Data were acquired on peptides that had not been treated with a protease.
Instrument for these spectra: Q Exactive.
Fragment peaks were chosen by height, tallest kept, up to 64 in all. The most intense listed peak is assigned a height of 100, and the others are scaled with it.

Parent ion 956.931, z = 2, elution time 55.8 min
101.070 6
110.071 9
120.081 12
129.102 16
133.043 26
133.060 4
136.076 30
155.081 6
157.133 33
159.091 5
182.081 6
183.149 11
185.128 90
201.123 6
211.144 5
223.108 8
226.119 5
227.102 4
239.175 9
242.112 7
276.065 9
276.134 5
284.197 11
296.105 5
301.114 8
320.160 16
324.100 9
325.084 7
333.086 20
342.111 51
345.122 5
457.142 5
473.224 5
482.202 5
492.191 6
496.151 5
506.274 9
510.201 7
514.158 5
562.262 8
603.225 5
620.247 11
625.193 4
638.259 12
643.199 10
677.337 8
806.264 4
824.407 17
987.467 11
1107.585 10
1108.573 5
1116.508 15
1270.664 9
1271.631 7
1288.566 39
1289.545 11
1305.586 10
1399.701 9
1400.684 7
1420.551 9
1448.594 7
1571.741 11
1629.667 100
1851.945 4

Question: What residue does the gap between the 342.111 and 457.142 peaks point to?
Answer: Difference 115.031, in line with aspartate (D) (residue mass 115.027).

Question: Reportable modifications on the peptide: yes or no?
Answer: Yes. To report: carbamidomethylation on C16.

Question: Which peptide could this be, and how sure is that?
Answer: ALVPLSAHGNFYEGDC(cam)Y
Conf.: 99%

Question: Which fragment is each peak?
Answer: y1 182.081; y2 342.111; y3 457.142; y4 514.158; y5 643.199; y6 806.264; y14 1629.667; b2 185.128; b3 284.197; b11 1107.585; b12 1270.664; b13 1399.701; b15 1571.741; y2-H2O 324.100; y4-H2O 496.151; y5-H2O 625.193; a2 157.133; int. PL-CO 183.149; int. LS 201.123; int. PL 211.144; int. DC(cam) 276.065; int. GDC(cam) 333.086; int. GNFY 482.202; int. PLSAH 506.274; immonium H 110.071; immonium F 120.081; immonium C(cam) 133.043; immonium Y 136.076

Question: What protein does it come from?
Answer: Advillin (Avil, O88398), residues 27 to 43.

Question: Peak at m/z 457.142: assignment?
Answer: That's y3 at m/z 457.142, in other words the last 3 residues (DCY), charge 1+.

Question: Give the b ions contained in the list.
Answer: b2, b3, b11, b12, b13 and b15.